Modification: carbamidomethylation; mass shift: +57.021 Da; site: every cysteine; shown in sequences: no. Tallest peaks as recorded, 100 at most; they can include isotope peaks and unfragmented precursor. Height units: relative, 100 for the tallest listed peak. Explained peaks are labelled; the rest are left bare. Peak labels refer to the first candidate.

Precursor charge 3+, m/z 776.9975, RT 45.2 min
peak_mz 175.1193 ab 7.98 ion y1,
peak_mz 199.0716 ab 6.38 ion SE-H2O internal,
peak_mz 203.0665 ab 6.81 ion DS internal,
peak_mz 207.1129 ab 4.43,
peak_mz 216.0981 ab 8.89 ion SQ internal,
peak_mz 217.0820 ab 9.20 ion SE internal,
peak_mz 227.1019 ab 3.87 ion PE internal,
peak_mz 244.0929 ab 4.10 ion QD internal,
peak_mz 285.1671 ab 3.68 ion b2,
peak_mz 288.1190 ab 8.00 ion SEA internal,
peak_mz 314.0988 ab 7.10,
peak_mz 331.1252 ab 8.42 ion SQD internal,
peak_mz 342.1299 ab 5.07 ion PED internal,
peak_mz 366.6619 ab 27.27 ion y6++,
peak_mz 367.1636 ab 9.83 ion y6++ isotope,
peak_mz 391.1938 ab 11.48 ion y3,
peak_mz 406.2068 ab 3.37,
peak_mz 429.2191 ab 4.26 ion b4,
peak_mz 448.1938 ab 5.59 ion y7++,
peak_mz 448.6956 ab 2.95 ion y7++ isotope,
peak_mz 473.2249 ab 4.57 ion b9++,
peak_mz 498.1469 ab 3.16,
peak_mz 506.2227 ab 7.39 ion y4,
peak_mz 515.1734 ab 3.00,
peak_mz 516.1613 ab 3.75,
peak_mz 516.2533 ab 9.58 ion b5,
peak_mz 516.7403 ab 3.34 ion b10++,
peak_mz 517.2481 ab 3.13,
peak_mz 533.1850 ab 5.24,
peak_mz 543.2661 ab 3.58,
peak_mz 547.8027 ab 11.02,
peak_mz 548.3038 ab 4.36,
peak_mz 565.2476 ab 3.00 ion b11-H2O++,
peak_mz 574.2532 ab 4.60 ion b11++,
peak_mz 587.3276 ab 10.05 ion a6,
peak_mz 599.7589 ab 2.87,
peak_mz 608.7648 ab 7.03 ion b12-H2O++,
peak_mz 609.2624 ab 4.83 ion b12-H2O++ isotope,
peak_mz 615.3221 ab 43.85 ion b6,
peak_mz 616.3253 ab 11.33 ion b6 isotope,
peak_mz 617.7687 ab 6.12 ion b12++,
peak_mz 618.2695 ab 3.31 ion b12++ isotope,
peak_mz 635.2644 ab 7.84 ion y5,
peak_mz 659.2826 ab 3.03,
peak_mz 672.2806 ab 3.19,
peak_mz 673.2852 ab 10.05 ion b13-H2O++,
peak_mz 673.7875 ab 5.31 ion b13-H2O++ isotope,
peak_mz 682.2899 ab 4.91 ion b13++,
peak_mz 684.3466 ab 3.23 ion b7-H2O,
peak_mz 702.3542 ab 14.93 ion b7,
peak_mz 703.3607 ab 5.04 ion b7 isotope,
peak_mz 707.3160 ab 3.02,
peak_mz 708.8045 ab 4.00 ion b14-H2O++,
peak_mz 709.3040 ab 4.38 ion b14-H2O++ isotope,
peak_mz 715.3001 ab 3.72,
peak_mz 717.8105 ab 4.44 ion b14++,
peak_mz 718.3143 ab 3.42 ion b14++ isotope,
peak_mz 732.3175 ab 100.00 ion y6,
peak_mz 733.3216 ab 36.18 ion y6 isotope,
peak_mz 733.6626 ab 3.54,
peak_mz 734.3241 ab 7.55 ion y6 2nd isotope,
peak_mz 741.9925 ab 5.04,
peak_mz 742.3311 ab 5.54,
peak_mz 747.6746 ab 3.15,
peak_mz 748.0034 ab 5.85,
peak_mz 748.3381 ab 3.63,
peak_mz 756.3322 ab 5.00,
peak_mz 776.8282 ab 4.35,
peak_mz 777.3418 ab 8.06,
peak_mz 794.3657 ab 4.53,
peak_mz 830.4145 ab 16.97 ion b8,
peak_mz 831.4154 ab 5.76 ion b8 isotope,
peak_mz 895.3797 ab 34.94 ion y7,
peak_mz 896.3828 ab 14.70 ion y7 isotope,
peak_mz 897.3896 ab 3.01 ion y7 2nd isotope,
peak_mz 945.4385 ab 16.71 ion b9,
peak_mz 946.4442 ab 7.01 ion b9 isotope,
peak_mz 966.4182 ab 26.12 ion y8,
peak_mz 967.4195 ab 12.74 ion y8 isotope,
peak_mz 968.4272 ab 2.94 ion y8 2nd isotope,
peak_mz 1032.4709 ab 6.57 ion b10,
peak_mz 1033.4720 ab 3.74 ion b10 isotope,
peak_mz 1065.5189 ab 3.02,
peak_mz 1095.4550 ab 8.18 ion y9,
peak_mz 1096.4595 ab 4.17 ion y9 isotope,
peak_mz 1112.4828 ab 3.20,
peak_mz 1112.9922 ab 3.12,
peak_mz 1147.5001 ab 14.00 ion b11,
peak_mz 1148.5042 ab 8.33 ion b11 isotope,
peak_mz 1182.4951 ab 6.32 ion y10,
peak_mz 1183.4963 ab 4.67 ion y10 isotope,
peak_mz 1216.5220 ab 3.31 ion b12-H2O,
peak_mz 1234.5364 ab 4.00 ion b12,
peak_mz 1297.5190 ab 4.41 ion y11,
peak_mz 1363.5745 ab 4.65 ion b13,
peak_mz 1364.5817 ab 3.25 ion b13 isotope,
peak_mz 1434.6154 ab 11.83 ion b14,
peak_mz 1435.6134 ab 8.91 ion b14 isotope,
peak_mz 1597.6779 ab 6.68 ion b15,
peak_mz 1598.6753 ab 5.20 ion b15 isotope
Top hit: RQGSSVSQDSDSEAYPEDSER
P(correct): 99%
Modifications: none; Formula: C91H141N29O43; Theoretical neutral mass: 2327.9738 Da; Explained intensity: 85%; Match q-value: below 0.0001; Protein match: Filaggrin (FLG, P20930); Taxon: Homo sapiens; Measured neutral mass: 2327.971 Da

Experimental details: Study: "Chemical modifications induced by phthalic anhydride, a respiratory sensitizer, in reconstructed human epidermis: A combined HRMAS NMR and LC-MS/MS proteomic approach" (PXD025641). Species sampled: Homo sapiens. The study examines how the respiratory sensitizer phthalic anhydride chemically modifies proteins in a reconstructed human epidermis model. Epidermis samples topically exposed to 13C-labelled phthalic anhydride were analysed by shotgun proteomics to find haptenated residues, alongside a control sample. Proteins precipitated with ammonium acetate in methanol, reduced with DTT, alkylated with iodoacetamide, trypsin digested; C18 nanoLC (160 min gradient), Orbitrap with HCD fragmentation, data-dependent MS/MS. Experimental condition: material: reconstructed human epidermis. Proteins were digested with trypsin. Measurements were performed with Q Exactive HF as the instrument.